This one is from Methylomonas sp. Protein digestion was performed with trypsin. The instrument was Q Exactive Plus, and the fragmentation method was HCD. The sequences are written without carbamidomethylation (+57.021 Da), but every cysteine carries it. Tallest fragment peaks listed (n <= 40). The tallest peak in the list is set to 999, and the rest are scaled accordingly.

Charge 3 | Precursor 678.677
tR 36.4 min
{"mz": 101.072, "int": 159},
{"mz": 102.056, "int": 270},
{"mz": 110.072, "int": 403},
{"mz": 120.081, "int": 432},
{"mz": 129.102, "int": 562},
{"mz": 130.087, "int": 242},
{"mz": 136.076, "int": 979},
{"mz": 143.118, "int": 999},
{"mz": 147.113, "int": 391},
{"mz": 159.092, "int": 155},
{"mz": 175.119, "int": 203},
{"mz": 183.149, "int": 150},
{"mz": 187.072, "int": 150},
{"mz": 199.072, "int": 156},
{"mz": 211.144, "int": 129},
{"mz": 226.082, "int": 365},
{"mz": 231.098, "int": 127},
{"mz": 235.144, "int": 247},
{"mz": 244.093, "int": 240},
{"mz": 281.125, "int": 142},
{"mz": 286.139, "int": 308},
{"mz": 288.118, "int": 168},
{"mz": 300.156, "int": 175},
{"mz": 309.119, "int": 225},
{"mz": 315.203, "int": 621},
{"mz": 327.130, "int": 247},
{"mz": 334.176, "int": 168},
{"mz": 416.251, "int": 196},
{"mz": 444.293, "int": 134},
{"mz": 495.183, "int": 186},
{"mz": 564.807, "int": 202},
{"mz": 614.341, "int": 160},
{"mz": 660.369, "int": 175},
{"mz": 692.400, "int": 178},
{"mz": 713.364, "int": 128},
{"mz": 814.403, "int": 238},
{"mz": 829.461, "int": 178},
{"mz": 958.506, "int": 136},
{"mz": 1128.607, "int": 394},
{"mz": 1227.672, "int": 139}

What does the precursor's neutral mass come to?
2033.009 Da, obtained as 3 × (m/z − 1.00728).

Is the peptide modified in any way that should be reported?
No modification to report.

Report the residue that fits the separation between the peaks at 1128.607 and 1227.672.
The separation is 99.065, consistent with valine (V) at residue mass 99.068.

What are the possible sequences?
ENTEGLYVGLEHYLTPAK [0.99]

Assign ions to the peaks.
y(1) 147.113 | y(3) 315.203 | y(4) 416.251 | y(6) 692.400 | y(7) 829.461 | y(8) 958.506 | y(10) 1128.607 | y(10)++ 564.807 | y(11) 1227.672 | y(11)++ 614.341 | b(2) 244.093 | y(1)-H2O 129.102 | y(1)-NH3 130.087 | b(2)-H2O 226.082 | b(3)-H2O 327.130 | a(1) 102.056 | internal-EG 187.072 | internal-TE 231.098 | internal-TEG 288.118 | internal-EGL 300.156 | internal-GLY 334.176 | immonium H 110.072 | immonium Y 136.076

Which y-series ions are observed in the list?
y1, y3, y4, y6, y7, y8, y10 and y11.

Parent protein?
Isocitrate dehydrogenase (NAD+) (EDE11_1378, A0ABY2CFV3, Methylomonas methanica), residues 117 to 134 (other genes whose proteins hold it: 5).

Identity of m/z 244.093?
mz=244.093; ion=b(2); description=the first 2 residues (EN), charge 1+